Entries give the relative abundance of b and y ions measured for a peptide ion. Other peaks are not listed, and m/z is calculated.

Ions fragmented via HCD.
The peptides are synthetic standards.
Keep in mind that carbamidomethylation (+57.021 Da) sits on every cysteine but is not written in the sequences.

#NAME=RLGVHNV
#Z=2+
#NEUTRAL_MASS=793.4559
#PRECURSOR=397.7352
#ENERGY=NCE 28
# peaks
{118.086, 4} [y1]
{232.129, 22} [y2]
{270.192, 2} [b2]
{282.174, 100} [b5^2]
{327.214, 6} [b3]
{339.196, 69} [b6^2]
{369.188, 7} [y3]
{426.282, 87} [b4]
{563.341, 64} [b5]
{638.362, 1} [y6]
{677.384, 3} [b6]
$$$$

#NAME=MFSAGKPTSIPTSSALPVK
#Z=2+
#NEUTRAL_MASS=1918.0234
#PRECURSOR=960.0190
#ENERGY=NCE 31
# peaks
{147.113, 12} [y1]
{246.181, 3} [y2]
{279.116, 18} [b2]
{343.234, 65} [y3]
{366.148, 17} [b3]
{437.185, 6} [b4]
{456.318, 7} [y4]
{494.207, 13} [b5]
{622.302, 17} [b6]
{713.419, 6} [y14^2]
{719.354, 2} [b7]
{777.448, 3} [y16^2]
{820.965, 6} [y17^2]
{894.499, 3} [y18^2]
{899.520, 45} [y9]
{907.434, 2} [b9]
{1012.604, 3} [y10]
{1020.518, 22} [b10]
{1099.636, 3} [y11]
{1297.736, 100} [y13]
{1482.853, 3} [y15]
{1576.804, 8} [b16]
$$$$

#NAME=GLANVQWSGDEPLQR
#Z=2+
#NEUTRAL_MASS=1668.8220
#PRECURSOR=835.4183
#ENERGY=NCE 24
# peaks
{171.113, 16} [b2]
{175.119, 16} [y1]
{242.150, 15} [b3]
{303.178, 10} [y2]
{356.193, 24} [b4]
{416.262, 3} [y3]
{455.261, 50} [b5]
{513.314, 58} [y4]
{583.320, 21} [b6]
{608.291, 10} [y10^2]
{642.357, 25} [y5]
{657.826, 4} [y11^2]
{714.847, 7} [y12^2]
{750.365, 10} [y13^2]
{757.384, 10} [y6]
{769.399, 18} [b7]
{814.405, 59} [y7]
{856.431, 11} [b8]
{901.437, 100} [y8]
{1028.480, 5} [b10]
{1087.517, 90} [y9]
{1157.522, 7} [b11]
{1215.575, 84} [y10]
{1314.644, 16} [y11]
{1428.687, 5} [y12]
$$$$

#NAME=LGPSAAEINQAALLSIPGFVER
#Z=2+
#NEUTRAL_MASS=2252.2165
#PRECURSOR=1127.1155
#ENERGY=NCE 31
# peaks
{171.113, 1} [b2]
{175.119, 9} [y1]
{268.166, 2} [b3]
{304.162, 3} [y2]
{403.230, 3} [y3]
{426.235, 4} [b5]
{497.272, 6} [b6]
{550.298, 1} [y4]
{607.320, 3} [y5]
{626.314, 17} [b7]
{704.373, 100} [y6]
{739.398, 11} [b8]
{817.457, 15} [y7]
{853.441, 4} [b9]
{904.489, 35} [y8]
{981.500, 4} [b10]
{1017.573, 22} [y9]
{1052.537, 6} [b11]
{1123.574, 7} [b12]
{1130.657, 17} [y10]
{1201.694, 24} [y11]
{1236.658, 6} [b13]
{1272.731, 22} [y12]
{1349.742, 4} [b14]
{1400.790, 12} [y13]
{1514.833, 29} [y14]
{1549.858, 3} [b16]
{1627.917, 10} [y15]
{1756.959, 8} [y16]
{1827.996, 5} [y17]
$$$$

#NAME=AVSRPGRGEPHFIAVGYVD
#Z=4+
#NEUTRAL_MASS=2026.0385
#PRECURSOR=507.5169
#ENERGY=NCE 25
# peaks
{134.045, 42} [y1]
{171.113, 1} [b2]
{233.113, 11} [y2]
{382.204, 1} [b11^3]
{431.227, 7} [b12^3]
{455.746, 2} [b9^2]
{468.921, 17} [b13^3]
{492.600, 42} [b14^3]
{504.273, 1} [b10^2]
{525.623, 13} [b15^3]
{544.630, 87} [b16^3]
{568.320, 1} [b6]
{572.802, 5} [b11^2]
{598.985, 5} [b17^3]
{632.008, 1} [b18^3]
{646.336, 5} [b12^2]
{702.878, 5} [b13^2]
{738.397, 11} [b14^2]
{787.931, 5} [b15^2]
{816.442, 100} [b16^2]
{897.974, 39} [b17^2]
$$$$

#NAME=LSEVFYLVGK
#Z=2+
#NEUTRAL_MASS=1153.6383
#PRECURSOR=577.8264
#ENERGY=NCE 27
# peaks
{147.113, 28} [y1]
{201.123, 100} [b2]
{204.134, 32} [y2]
{303.203, 23} [y3]
{330.166, 28} [b3]
{363.713, 4} [y6^2]
{429.234, 8} [b4]
{579.350, 32} [y5]
{726.419, 77} [y6]
{739.366, 55} [b6]
{825.487, 48} [y7]
{954.529, 65} [y8]
{1041.562, 46} [y9]
$$$$

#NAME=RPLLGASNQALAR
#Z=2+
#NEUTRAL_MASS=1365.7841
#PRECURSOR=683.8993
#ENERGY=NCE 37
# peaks
{175.119, 100} [y1]
{246.156, 12} [y2]
{254.161, 5} [b2]
{359.240, 4} [y3]
{367.245, 6} [b3]
{405.235, 23} [b8^2]
{430.277, 8} [y4]
{469.264, 34} [b9^2]
{480.329, 7} [b4]
{504.783, 19} [b10^2]
{537.351, 4} [b5]
{558.336, 3} [y5]
{605.849, 5} [y12^2]
{608.388, 15} [b6]
{672.379, 3} [y6]
{695.420, 12} [b7]
{759.411, 10} [y7]
{809.463, 21} [b8]
{830.448, 8} [y8]
{887.469, 42} [y9]
{937.521, 15} [b9]
{1000.553, 36} [y10]
{1008.559, 27} [b10]
{1113.637, 22} [y11]
{1121.643, 16} [b11]
{1192.680, 18} [b12]
{1210.690, 87} [y12]
$$$$

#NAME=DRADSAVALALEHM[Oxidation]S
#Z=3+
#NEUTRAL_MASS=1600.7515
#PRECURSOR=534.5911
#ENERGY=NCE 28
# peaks
{106.050, 4} [y1]
{253.085, 8} [y2]
{272.135, 1} [b2]
{308.638, 4} [b6^2]
{316.639, 5} [y5^2]
{352.158, 5} [y6^2]
{358.172, 21} [b7^2]
{390.144, 29} [y3]
{393.691, 46} [b8^2]
{408.700, 9} [y7^2]
{444.218, 2} [y8^2]
{450.233, 21} [b9^2]
{458.199, 3} [b4]
{485.751, 9} [b10^2]
{519.187, 28} [y4]
{545.231, 5} [b5]
{616.269, 76} [b6]
{632.271, 52} [y5]
{675.344, 2} [b13^2]
{703.308, 76} [y6]
{715.337, 69} [b7]
{786.374, 100} [b8]
{816.392, 24} [y7]
{887.429, 16} [y8]
{899.458, 11} [b9]
{970.495, 9} [b10]
{1212.622, 1} [b12]
$$$$

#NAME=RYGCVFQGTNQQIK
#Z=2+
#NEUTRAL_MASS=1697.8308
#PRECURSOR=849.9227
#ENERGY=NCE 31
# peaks
{147.113, 63} [y1]
{260.197, 62} [y2]
{388.255, 23} [y3]
{592.269, 10} [b10^2]
{630.357, 7} [y5]
{636.292, 48} [b5]
{656.299, 57} [b11^2]
{720.328, 56} [b12^2]
{776.870, 24} [b13^2]
{783.361, 60} [b6]
{788.426, 26} [y7]
{911.419, 100} [b7]
{968.441, 21} [b8]
{1063.553, 9} [y9]
{1069.488, 51} [b9]
{1183.531, 58} [b10]
{1311.590, 58} [b11]
{1439.648, 52} [b12]
{1552.733, 20} [b13]
$$$$

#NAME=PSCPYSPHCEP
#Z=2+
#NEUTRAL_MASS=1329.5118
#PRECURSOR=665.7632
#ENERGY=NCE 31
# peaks
{116.071, 21} [y1]
{185.092, 36} [b2]
{345.123, 54} [b3]
{405.144, 9} [y3]
{442.175, 5} [b4]
{463.695, 14} [b8^2]
{493.705, 7} [y8^2]
{542.203, 21} [y4]
{543.710, 16} [b9^2]
{573.721, 16} [y9^2]
{605.239, 6} [b5]
{608.232, 46} [b10^2]
{639.255, 54} [y5]
{726.288, 16} [y6]
{889.351, 7} [y7]
{926.383, 14} [b8]
{986.404, 100} [y8]
{1146.434, 9} [y9]
{1215.456, 7} [b10]
{1233.466, 18} [y10]
$$$$

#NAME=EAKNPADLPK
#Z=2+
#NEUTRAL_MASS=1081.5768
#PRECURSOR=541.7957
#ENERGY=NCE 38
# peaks
{147.113, 19} [y1]
{201.087, 2} [b2]
{244.166, 100} [y2]
{320.687, 3} [y6^2]
{329.182, 4} [b3]
{357.250, 23} [y3]
{377.708, 1} [y7^2]
{441.756, 7} [y8^2]
{443.225, 14} [b4]
{472.277, 7} [y4]
{477.274, 2} [y9^2]
{540.278, 1} [b5]
{543.314, 5} [y5]
{640.366, 73} [y6]
{726.342, 5} [b7]
{754.409, 26} [y7]
{839.426, 3} [b8]
{882.504, 4} [y8]
{953.541, 1} [y9]
$$$$

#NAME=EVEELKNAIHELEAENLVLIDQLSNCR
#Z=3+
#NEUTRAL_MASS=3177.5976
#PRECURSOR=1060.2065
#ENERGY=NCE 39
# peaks
{175.119, 21} [y1]
{229.118, 35} [b2]
{335.150, 15} [y2]
{358.161, 23} [b3]
{449.193, 13} [y3]
{487.203, 27} [b4]
{536.225, 37} [y4]
{582.306, 19} [b10^2]
{600.288, 8} [b5]
{646.828, 36} [b11^2]
{649.309, 22} [y5]
{703.370, 14} [b12^2]
{728.383, 3} [b6]
{767.891, 17} [b13^2]
{777.367, 100} [y6]
{803.410, 14} [b14^2]
{842.425, 5} [b7]
{867.931, 9} [b15^2]
{892.394, 68} [y7]
{913.463, 13} [b8]
{924.952, 10} [b16^2]
{981.494, 6} [b17^2]
{1005.478, 59} [y8]
{1008.507, 8} [y17^2]
{1026.547, 11} [b9]
{1118.562, 85} [y9]
{1163.605, 6} [b10]
{1217.631, 49} [y10]
{1292.648, 7} [b11]
{1330.715, 10} [y11]
{1405.732, 5} [b12]
{1444.758, 15} [y12]
{1573.800, 5} [y13]
{1644.837, 7} [y14]
$$$$

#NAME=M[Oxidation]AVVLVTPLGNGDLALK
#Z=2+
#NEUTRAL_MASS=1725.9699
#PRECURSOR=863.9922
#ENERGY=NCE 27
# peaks
{147.113, 3} [y1]
{219.080, 35} [b2]
{260.197, 3} [y2]
{318.148, 78} [b3]
{331.234, 1} [y3]
{417.217, 43} [b4]
{444.318, 4} [y4]
{499.287, 2} [y10^2]
{530.301, 43} [b5]
{616.366, 4} [y6]
{629.369, 23} [b6]
{730.409, 17} [y7]
{730.417, 17} [b7]
{787.431, 10} [y8]
{900.515, 5} [y9]
{997.568, 95} [y10]
{997.575, 95} [b10]
{1098.615, 100} [y11]
{1197.684, 60} [y12]
{1310.768, 56} [y13]
{1409.836, 42} [y14]
{1508.905, 4} [y15]
$$$$

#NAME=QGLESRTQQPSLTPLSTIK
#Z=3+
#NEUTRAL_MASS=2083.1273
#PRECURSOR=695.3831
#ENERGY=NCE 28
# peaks
{147.113, 26} [y1]
{186.087, 19} [b2]
{260.197, 11} [y2]
{299.171, 25} [b3]
{329.710, 14} [y6^2]
{361.245, 10} [y3]
{380.234, 6} [y7^2]
{386.701, 4} [b7^2]
{428.214, 12} [b4]
{448.277, 8} [y4]
{450.730, 14} [b8^2]
{514.760, 27} [b9^2]
{528.819, 83} [y10^2]
{606.802, 8} [b11^2]
{658.413, 81} [y6]
{663.344, 16} [b12^2]
{671.347, 4} [b6]
{713.868, 6} [b13^2]
{759.461, 49} [y7]
{772.395, 6} [b7]
{828.968, 41} [y15^2]
{893.489, 47} [y16^2]
{900.453, 16} [b8]
{950.031, 17} [y17^2]
{959.577, 23} [y9]
{978.542, 26} [y18^2]
{1028.512, 18} [b9]
{1056.630, 100} [y10]
$$$$